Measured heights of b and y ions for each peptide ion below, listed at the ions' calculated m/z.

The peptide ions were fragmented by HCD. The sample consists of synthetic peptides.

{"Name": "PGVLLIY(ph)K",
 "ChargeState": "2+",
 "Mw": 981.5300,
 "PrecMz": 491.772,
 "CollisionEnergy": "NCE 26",
 "mz": [147.1128, 155.0815, 254.1499, 367.2340, 390.1425, 480.3181, 503.2265, 593.4021, 616.3106, 729.3947, 828.4631, 836.4318, 885.4846],
 "intensity": [1000, 7500, 9199, 3999, 6201, 3101, 6401, 1300, 8799, 10000, 3301, 400, 7798],
 "assignment": ["y1", "b2", "b3", "b4", "y2", "b5", "y3", "b6", "y4", "y5", "y6", "b7", "y7"]}

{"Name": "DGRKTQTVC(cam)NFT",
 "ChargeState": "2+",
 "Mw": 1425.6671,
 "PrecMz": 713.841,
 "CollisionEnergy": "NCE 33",
 "mz": [120.0655, 173.0557, 267.1339, 329.1568, 343.6826, 381.1768, 394.2065, 443.7407, 457.2518, 523.7560, 541.2075, 549.7661, 580.7775, 654.3117, 656.3273, 686.3580, 787.4057, 886.4741, 1046.5048, 1098.5248, 1160.5477],
 "intensity": [800, 100, 5498, 1899, 100, 1000, 900, 2000, 2000, 5098, 2400, 1000, 10000, 6602, 1899, 3701, 3101, 8501, 2000, 200, 3101],
 "assignment": ["y1", "b2", "y2", "b3", "b6(2+)", "y3", "b7(2+)", "b8(2+)", "b4", "b9(2+)", "y4", "y9(2+)", "b10(2+)", "b11(2+)", "y11(2+)", "b6", "b7", "b8", "b9", "y9", "b10"]}

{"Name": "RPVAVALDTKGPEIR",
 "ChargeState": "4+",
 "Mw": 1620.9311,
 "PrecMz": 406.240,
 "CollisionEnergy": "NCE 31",
 "mz": [175.1190, 254.1611, 262.1712, 288.2030, 297.6897, 350.2110, 353.2296, 354.2318, 400.7349, 417.2456, 424.2667, 458.2484, 514.2984, 514.7904, 523.3351, 550.3090, 571.3198, 594.3722, 599.8431, 699.4148, 800.4625, 915.4894],
 "intensity": [900, 700, 100, 2200, 300, 1500, 2000, 400, 3301, 100, 10000, 4299, 1600, 2900, 4299, 3201, 8101, 2400, 300, 1400, 800, 800],
 "assignment": ["y1", "b2", "b5(2+)", "y2", "b6(2+)", "y6(2+)", "b3", "b7(2+)", "y7(2+)", "y3", "b4", "y8(2+)", "y4", "y9(2+)", "b5", "y10(2+)", "y5", "b6", "y11(2+)", "y6", "y7", "y8"]}

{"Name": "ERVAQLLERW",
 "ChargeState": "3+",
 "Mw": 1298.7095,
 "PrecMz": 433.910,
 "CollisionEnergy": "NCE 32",
 "mz": [205.0972, 228.6319, 286.1510, 292.6612, 302.1661, 361.1983, 385.2194, 456.2565, 490.2408, 584.3151, 603.3250, 697.3992, 716.4090],
 "intensity": [1300, 200, 1700, 200, 300, 2000, 1100, 4099, 8501, 8701, 10000, 2700, 3701],
 "assignment": ["y1", "b4(2+)", "b2", "b5(2+)", "y4(2+)", "y2", "b3", "b4", "y3", "b5", "y4", "b6", "y5"]}

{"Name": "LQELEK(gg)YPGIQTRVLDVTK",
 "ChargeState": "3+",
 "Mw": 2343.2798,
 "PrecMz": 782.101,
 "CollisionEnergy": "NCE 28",
 "mz": [147.1128, 242.1499, 248.1605, 347.2289, 371.1925, 462.2558, 466.2822, 484.2766, 530.3115, 575.3399, 613.3192, 615.3643, 643.3430, 663.8906, 745.4223, 855.4570, 866.4912, 931.0125, 987.5546, 999.5364, 1018.5204, 1049.0706, 1052.0758, 1059.6157, 1099.5944, 1229.7212, 1326.7739, 1489.8373, 1514.7849],
 "intensity": [1300, 6401, 1700, 2100, 4500, 500, 200, 1100, 600, 200, 700, 600, 200, 8398, 6899, 800, 5298, 6099, 6401, 700, 900, 400, 10000, 700, 300, 300, 3000, 700, 300],
 "assignment": ["y1", "b2", "y2", "y3", "b3", "y4", "y8(2+)", "b4", "y9(2+)", "y5", "b5", "y11(2+)", "b10(2+)", "y12(2+)", "y13(2+)", "b6", "y14(2+)", "y15(2+)", "y16(2+)", "b16(2+)", "b7", "b17(2+)", "y17(2+)", "y9", "b18(2+)", "y11", "y12", "y13", "b12"]}

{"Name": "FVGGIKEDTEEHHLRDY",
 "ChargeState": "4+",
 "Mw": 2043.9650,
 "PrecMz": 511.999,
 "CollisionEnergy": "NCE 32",
 "mz": [182.0812, 247.1441, 297.1081, 352.1797, 420.7092, 453.2092, 524.5743, 549.7518, 562.2690, 566.2933, 581.2762, 600.2756, 603.2878, 633.3062, 657.7891, 703.3522, 722.3104, 786.3578, 840.4111, 969.4537],
 "intensity": [400, 700, 200, 700, 900, 400, 900, 100, 200, 900, 400, 10000, 200, 1899, 500, 1300, 1500, 1300, 300, 100],
 "assignment": ["y1", "b2", "y2", "y5(2+)", "y6(2+)", "y3", "y12(3+)", "y8(2+)", "y13(3+)", "y4", "y14(3+)", "y9(2+)", "b11(2+)", "y16(3+)", "y10(2+)", "y5", "y11(2+)", "y12(2+)", "y6", "y7"]}

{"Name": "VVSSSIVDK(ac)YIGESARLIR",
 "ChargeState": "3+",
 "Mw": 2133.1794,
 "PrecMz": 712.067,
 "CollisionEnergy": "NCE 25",
 "mz": [199.1441, 286.1761, 451.2643, 589.3380, 674.3908, 731.9042, 781.4385, 837.9805, 881.4965, 925.0125, 968.5286, 1018.0627],
 "intensity": [1600, 300, 100, 100, 500, 700, 1700, 800, 1000, 1000, 10000, 500],
 "assignment": ["b2", "b3", "y8(2+)", "y10(2+)", "y11(2+)", "y12(2+)", "y13(2+)", "y14(2+)", "y15(2+)", "y16(2+)", "y17(2+)", "y18(2+)"]}

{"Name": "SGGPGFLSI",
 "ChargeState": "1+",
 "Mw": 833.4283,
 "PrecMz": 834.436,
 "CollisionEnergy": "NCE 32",
 "mz": [219.1339, 299.1350, 356.1565, 503.2249, 616.3090, 633.3607, 690.3821, 703.3409],
 "intensity": [1300, 700, 2900, 10000, 4299, 4900, 1600, 1500],
 "assignment": ["y2", "b4", "b5", "b6", "b7", "y6", "y7", "b8"]}

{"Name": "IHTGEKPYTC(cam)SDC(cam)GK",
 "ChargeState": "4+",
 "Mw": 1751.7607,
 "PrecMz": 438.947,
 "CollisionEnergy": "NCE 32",
 "mz": [147.1128, 182.5861, 204.1343, 240.0996, 251.1503, 283.6156, 343.1784, 352.1979, 364.1649, 382.2085, 409.2194, 463.7402, 479.1919, 514.2640, 538.2620, 566.2239, 666.3569, 726.2545],
 "intensity": [1801, 300, 4500, 400, 10000, 500, 500, 1600, 10000, 300, 400, 3301, 6201, 1801, 1600, 8999, 800, 1700],
 "assignment": ["y1", "y3(2+)", "y2", "y4(2+)", "b2", "y5(2+)", "b9(3+)", "b3", "y3", "b7(2+)", "b4", "b8(2+)", "y4", "b9(2+)", "b5", "y5", "b6", "y6"]}